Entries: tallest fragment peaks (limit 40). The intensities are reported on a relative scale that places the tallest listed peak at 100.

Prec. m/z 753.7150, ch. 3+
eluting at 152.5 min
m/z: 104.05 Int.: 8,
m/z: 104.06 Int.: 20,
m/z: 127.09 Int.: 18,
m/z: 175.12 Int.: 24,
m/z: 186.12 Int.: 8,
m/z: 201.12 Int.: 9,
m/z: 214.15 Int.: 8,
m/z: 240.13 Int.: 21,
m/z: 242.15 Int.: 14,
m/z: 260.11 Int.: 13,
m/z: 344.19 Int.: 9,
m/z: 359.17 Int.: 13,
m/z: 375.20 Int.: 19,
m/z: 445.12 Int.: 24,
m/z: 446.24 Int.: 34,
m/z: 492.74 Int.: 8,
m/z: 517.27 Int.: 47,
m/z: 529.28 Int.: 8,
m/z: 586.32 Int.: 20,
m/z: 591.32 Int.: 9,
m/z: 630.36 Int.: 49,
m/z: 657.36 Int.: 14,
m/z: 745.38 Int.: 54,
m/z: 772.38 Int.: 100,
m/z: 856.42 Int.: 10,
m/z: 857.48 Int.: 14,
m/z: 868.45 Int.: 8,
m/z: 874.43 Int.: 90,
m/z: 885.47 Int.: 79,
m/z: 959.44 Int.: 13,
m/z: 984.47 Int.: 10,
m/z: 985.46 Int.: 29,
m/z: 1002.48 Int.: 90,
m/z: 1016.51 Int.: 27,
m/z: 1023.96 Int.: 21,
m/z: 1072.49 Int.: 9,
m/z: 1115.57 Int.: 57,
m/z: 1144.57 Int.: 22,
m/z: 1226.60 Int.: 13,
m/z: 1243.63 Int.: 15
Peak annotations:
175.12 → y1
375.20 → y3
446.24 → y4
517.27 → y5
630.36 → y6
745.38 → y7
874.43 → y8
1002.48 → y9
1115.57 → y10
1243.63 → y11
344.19 → b3
586.32 → b5
657.36 → b6
772.38 → b7
885.47 → b8
1016.51 → b9
1144.57 → b10
856.42 → y8-H2O
984.47 → y9-H2O
985.46 → y9-NH3
492.74 → y9-H2O(2+)
1226.60 → y11-NH3
240.13 → b2-NH3
868.45 → b8-NH3
857.48 → a8
201.12 → internal SL
214.15 → internal QL-CO
242.15 → internal QL
260.11 → internal MQ
Leading candidate: (cam)-AKSLEADLMQLQEDLAAAER (0.40); else AK(cam)SLEADLMQLQEDLAAAER (0.35)
Too few site-determining ions to place the modification firmly.

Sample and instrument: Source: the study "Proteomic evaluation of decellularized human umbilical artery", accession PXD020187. Biological source: Homo sapiens. Recorded for this sample: material: umbilical artery; treatment: native (not decellularized). Digested with trypsin. Instrument: LTQ (fragmentation by HCD).